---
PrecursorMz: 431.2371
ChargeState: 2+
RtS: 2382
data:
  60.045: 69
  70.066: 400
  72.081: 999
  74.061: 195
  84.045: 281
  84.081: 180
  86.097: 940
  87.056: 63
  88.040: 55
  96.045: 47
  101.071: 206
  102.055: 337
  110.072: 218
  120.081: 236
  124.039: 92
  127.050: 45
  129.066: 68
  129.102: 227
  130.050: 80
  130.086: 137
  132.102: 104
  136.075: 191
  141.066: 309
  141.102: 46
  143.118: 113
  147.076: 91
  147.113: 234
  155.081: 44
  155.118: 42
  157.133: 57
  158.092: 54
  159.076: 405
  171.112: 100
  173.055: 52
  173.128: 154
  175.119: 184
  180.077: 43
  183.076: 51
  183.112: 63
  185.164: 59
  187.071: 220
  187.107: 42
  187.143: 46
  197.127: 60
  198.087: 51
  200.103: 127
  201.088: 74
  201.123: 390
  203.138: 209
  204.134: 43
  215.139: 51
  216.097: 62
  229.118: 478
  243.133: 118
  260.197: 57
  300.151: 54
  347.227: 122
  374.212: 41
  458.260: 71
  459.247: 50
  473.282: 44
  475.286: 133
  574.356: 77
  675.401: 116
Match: GETVQSLK, high, 99%
Modifications: none; Elemental formula: C36H64N10O14; Error: -0.8 ppm; Cleavages seen: 6 of 7; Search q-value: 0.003; Protein match: Guanine nucleotide-binding protein subunit beta-5b (gnb5b, Q6PBY0); Protein's organism: Danio rerio
Peak annotations: 147.113: y1, 260.197: y2, 347.227: y3, 475.286: y4, 574.356: y5, 675.401: y6, 187.071: b2, 129.102: y1-H2O, 130.086: y1-NH3, 458.260: y4-NH3, 159.076: a2, 60.045: S immonium, 72.081: V immonium, 74.061: T immonium, 84.045: E-H2O immonium, 84.081: K-NH3 immonium, 86.097: L/I immonium, 101.071: Q immonium, 102.055: E immonium

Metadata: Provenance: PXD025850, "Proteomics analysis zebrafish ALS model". Source species: Danio rerio. Proteomics of 6 day old zebrafish larvae comparing a stable C9orf72 knockdown line (C9-miR, synthetic miRNA) with wild-type siblings. The study asks how reduced C9orf72 function alters the larval proteome in an ALS/FTD model. Sample details: material: whole larvae; time: 6 days post fertilization. The proteins were cleaved with trypsin. Mass spectrometer used: Q Exactive.